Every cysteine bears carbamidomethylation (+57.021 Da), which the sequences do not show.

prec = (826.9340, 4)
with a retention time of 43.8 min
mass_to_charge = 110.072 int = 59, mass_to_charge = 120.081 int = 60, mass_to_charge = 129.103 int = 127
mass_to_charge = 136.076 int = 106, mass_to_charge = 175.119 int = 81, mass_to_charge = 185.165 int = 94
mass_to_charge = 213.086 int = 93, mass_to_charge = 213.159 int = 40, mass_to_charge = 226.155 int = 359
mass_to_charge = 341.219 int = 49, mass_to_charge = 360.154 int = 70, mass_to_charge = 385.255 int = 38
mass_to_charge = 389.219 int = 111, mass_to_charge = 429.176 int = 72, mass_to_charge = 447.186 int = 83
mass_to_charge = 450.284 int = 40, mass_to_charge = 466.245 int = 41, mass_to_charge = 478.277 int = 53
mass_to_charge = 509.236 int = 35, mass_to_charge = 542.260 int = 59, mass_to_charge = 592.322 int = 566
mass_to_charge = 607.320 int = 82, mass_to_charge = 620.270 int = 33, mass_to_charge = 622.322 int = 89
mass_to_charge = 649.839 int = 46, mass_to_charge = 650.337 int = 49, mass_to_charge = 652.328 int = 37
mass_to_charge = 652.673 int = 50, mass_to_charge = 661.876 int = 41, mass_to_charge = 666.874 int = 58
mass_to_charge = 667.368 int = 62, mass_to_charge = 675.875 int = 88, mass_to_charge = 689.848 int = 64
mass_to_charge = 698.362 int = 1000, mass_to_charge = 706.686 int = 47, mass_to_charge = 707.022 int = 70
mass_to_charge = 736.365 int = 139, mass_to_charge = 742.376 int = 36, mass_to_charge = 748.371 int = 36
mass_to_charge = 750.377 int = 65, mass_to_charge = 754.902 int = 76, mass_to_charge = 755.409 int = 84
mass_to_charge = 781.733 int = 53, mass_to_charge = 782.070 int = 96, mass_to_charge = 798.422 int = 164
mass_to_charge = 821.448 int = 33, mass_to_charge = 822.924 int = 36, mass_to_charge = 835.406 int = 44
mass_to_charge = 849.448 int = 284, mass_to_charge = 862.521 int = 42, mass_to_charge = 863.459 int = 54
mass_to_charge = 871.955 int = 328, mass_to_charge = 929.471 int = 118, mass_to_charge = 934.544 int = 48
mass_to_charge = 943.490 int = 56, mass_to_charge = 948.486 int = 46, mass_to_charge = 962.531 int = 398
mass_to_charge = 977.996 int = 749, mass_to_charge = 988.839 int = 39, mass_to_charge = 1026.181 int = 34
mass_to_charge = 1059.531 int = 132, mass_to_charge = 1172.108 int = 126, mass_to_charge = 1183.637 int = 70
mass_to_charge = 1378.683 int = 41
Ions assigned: 175.119 -> y1, 385.255 -> y3, 1183.637 -> y11, 592.322 -> y11^2, 649.839 -> y12^2, 698.362 -> y13^2, 754.902 -> y14^2, 798.422 -> y15^2, 871.955 -> y16^2, 929.471 -> y17^2, 977.996 -> y18^2, 652.328 -> y18^3, 1059.531 -> y19^2, 706.686 -> y19^3, 1172.108 -> y21^2, 781.733 -> y21^3, 988.839 -> y26^3, 213.159 -> b2, 341.219 -> b3, 478.277 -> b4, 607.320 -> b5, 736.365 -> b6, 849.448 -> b7, 962.531 -> b8, 675.875 -> b11^2, 862.521 -> y8-17, 1378.683 -> y13-17, 689.848 -> y13-17^2, 666.874 -> b11-18^2, 667.368 -> b11-17^2, 185.165 -> a2, 450.284 -> a4, 821.448 -> a7, 213.086 -> int. PD, 226.155 -> int. PK, 360.154 -> int. PDF, 389.219 -> int. PKY, 447.186 -> int. PDFS, 509.236 -> int. HEEL, 748.371 -> int. PKYPDF, 110.072 -> imm H, 120.081 -> imm F, 136.076 -> imm Y, 650.337 -> y12^2+i, 707.022 -> y19^3+i, 755.409 -> y14^2+i, 782.070 -> y21^3+i
Possible peptides:
1. VLQHEELLPKYPDFSIPDGSCPALGRPLR (99%)
Modified residues: only the fixed ones
Formula: C149H234N40O43S
Calculated mass: 3303.7074 Da
Precursor error: -0.2 ppm
Matched intensity: 88%
Bond coverage: 18 of 28
Order not fixed by the main ion series: V1-L2, P9-K10, G19-R26, P27-L28

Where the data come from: Sample details: run type: standard. Peptide fragmentation: HCD. Sample: chemically synthesised peptides.